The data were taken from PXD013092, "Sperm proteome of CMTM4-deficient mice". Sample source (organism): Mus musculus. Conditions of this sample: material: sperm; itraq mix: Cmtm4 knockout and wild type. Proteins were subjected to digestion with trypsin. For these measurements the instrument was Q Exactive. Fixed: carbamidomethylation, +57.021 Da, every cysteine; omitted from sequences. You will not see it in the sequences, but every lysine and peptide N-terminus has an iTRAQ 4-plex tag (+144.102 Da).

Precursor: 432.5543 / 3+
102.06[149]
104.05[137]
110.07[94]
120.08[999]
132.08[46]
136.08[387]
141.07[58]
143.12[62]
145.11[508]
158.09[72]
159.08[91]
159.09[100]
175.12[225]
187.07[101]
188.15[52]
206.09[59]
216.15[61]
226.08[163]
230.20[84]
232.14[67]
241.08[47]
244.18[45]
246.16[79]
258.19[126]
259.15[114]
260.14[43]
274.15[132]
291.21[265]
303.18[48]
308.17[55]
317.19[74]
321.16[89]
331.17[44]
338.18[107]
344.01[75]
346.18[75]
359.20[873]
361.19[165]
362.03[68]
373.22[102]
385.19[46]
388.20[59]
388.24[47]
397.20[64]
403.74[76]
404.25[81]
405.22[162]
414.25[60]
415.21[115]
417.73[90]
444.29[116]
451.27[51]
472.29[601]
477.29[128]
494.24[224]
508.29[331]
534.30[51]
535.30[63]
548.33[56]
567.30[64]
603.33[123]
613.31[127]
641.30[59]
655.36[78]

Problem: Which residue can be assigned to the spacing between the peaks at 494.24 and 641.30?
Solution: Observed 147.06, residue mass 147.07, matched to phenylalanine (F).

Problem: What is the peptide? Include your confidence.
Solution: YEGFFGLYR (0.99)

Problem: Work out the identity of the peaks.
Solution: 102.06: imm. E, 120.08: imm. F, 136.08: imm. Y, 145.11: tag ion, 158.09: y1-NH3+, 175.12: y1+, 308.17: b1+, 321.16: y2-NH3+, 338.18: y2+, 451.27: y3+, 494.24: b3+, 508.29: y4+, 613.31: a4+, 641.30: b4+, 655.36: y5+